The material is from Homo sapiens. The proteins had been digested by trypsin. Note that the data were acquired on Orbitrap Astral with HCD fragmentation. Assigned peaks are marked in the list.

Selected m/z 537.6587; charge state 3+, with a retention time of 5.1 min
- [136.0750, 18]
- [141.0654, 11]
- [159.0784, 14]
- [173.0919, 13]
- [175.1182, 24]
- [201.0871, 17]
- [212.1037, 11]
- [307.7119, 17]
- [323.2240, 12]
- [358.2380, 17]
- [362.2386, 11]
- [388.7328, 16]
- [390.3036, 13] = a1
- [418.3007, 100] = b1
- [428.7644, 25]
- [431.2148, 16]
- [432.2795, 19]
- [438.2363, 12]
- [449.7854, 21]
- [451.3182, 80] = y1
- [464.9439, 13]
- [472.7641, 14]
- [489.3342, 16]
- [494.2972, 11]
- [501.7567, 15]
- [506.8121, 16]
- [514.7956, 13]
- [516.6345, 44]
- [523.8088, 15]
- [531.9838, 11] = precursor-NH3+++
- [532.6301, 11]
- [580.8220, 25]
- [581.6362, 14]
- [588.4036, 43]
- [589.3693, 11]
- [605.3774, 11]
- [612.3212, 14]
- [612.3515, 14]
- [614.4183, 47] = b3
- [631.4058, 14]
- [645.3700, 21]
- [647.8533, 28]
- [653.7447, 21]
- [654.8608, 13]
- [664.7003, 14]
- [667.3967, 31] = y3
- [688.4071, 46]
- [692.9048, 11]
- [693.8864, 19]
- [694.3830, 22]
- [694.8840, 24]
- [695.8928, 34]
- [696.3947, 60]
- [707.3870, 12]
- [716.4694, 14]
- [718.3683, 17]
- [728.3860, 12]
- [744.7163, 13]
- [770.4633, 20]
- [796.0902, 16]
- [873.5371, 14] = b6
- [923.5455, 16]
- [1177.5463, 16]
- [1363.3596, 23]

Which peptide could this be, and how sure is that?
(+304.21)-LPVTGTAESK(+304.21) (confidence 98%)

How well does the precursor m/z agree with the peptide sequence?
From the calculated m/z, 537.6585, an error of +0.4 ppm follows.